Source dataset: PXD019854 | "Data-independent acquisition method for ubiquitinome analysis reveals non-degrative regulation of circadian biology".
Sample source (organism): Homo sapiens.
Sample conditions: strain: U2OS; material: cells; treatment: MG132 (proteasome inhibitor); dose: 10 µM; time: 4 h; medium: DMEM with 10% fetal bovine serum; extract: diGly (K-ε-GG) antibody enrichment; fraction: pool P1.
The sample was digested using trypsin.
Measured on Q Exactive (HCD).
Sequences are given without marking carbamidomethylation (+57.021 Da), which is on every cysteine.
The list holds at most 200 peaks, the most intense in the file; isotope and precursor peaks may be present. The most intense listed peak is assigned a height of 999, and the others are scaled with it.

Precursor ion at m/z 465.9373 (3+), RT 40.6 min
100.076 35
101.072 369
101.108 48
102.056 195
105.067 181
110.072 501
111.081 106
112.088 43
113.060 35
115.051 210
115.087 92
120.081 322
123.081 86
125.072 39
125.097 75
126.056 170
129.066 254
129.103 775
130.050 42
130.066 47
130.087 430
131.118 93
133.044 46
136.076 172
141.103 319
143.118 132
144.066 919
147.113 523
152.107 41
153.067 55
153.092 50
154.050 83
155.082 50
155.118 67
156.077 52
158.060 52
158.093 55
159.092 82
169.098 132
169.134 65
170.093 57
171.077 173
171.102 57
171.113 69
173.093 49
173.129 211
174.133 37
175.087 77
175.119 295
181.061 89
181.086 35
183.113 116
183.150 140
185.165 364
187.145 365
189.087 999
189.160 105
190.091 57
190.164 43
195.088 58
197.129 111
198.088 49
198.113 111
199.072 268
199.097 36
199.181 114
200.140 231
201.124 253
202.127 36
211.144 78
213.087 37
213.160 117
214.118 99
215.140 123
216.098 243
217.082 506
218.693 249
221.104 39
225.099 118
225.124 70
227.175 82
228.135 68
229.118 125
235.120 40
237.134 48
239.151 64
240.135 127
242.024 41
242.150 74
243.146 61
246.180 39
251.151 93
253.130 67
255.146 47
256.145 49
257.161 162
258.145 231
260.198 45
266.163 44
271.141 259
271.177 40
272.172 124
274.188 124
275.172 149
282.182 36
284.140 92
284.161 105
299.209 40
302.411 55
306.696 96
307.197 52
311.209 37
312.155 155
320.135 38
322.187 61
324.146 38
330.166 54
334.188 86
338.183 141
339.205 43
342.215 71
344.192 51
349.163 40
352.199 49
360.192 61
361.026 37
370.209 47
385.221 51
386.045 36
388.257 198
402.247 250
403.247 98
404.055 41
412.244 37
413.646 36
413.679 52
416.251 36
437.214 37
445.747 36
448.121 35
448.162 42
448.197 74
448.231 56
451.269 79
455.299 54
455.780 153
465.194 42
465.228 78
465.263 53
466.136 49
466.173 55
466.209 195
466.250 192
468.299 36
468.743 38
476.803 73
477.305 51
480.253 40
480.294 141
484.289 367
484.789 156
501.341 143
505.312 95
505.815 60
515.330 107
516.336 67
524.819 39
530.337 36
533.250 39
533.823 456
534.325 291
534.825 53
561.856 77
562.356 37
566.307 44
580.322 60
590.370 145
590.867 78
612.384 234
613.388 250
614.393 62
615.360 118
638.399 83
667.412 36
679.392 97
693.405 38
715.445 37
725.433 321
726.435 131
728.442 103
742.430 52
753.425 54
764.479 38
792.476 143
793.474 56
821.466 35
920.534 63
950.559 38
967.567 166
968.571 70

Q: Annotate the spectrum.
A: 147.113 is y1; 275.172 is y2; 388.257 is y3; 501.341 is y4; 638.399 is y5; 725.433 is y6; 967.567 is y7; 484.289 is y7 2+; 533.823 is y8 2+; 590.370 is y9 2+; 217.082 is b2; 330.166 is b3; 448.231 is b7 2+; 129.103 is y1-H2O; 130.087 is y1-NH3; 257.161 is y2-H2O; 258.145 is y2-NH3; 524.819 is y8-H2O 2+; 199.072 is b2-H2O; 312.155 is b3-H2O; 189.087 is a2; 338.183 is int SHL; 451.269 is int SHLL; 455.299 is int IVK[GG]; 566.307 is int VK[GG]SH; 580.322 is int K[GG]SHL; 101.072 is Q immonium; 101.108 is K immonium; 110.072 is H immonium; 190.091 is a2 13C; 484.789 is y7 2+ 13C; 534.325 is y8 2+ 13C; 534.825 is y8 2+ 13C2; 590.867 is y9 2+ 13C; 726.435 is y6 13C; 968.571 is y7 13C

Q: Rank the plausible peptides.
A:
1. DTIVK[GG]SHLLQK (very strong, 99%)

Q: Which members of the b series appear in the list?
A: b2, b3 and b7.

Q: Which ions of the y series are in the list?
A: y1, y2, y3, y4, y5, y6, y7, y8 and y9.